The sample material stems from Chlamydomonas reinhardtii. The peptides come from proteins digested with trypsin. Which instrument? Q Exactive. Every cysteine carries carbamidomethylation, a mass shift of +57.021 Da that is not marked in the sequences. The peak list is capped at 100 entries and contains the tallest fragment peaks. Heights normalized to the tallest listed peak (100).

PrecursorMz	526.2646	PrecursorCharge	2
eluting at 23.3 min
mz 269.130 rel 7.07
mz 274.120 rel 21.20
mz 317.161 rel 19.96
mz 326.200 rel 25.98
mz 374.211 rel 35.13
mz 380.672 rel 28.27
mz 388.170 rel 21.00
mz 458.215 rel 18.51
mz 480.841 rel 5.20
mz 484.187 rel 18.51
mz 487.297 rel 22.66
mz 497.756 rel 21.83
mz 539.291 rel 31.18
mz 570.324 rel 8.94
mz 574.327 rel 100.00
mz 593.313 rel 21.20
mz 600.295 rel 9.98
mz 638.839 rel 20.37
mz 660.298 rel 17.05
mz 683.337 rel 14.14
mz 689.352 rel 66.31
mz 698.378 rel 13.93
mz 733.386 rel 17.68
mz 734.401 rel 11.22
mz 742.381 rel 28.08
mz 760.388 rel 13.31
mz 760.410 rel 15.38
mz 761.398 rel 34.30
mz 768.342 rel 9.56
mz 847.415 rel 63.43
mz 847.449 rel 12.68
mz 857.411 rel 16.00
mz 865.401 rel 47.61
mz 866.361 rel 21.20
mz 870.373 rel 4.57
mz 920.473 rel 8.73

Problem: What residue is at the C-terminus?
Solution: R, arginine.

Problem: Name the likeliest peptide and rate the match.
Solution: GFSADSLAQR
Conf.: 0.99

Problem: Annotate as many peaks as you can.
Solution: y3+ 374.21, y4+ 487.30, y5+ 574.33, y6+ 689.35, y7+ 760.39, y8+ 847.42, y7-H2O+ 742.38, b3-H2O+ 274.12, b7-H2O+ 660.30

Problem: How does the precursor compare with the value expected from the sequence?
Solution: Using the theoretical m/z of 526.2620, one obtains an error of +5.0 ppm.